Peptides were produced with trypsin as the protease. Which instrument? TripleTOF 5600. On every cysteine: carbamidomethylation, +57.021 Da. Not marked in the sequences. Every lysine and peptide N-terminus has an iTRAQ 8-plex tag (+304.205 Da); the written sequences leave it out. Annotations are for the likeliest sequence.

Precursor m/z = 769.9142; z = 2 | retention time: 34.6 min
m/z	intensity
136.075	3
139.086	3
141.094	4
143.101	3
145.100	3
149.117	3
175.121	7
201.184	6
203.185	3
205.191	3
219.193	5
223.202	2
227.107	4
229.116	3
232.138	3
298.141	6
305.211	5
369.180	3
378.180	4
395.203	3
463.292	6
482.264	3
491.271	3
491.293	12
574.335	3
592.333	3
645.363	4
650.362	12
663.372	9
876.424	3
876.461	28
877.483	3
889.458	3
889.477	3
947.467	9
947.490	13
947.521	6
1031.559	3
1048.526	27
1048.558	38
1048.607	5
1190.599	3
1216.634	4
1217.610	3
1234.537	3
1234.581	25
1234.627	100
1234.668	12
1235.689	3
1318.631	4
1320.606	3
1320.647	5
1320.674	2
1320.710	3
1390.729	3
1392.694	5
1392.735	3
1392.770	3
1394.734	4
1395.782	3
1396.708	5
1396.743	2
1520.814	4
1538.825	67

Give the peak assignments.
175.121 y1 +R, 232.138 y2 +G, 395.203 y3 +Y, 650.362 y6 +AAL, 876.461 y8 +PE, 947.490 y9 +A, 1048.558 y10 +T, 491.293 b1 +W, 592.333 b2 +T, 663.372 b3 +A, 889.477 b5 +PE, 1031.559 b7 +AA, 378.180 y3-NH3, 491.271 y4-NH3, 574.335 b2-H2O, 645.363 b3-H2O, 463.292 a1, 1538.825 precursor, 298.141 internal APE, 369.180 internal APEA, 482.264 internal PEAAL, 136.075 imm. Y, 305.211 intact tag

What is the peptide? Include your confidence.
* WTAPEAALYGR - very strong, 99%

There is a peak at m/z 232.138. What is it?
Ion y2 is the peak at m/z 232.138: the last 2 residues (GR), charge 1+.

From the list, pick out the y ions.
y1, y2, y3, y6, y8, y9 and y10.

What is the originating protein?
Tyrosine-protein kinase (SRC, A0ABI8A6B0), residues 448 to 458 (shared; other genes: 3).

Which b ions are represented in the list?
b1, b2, b3, b5 and b7.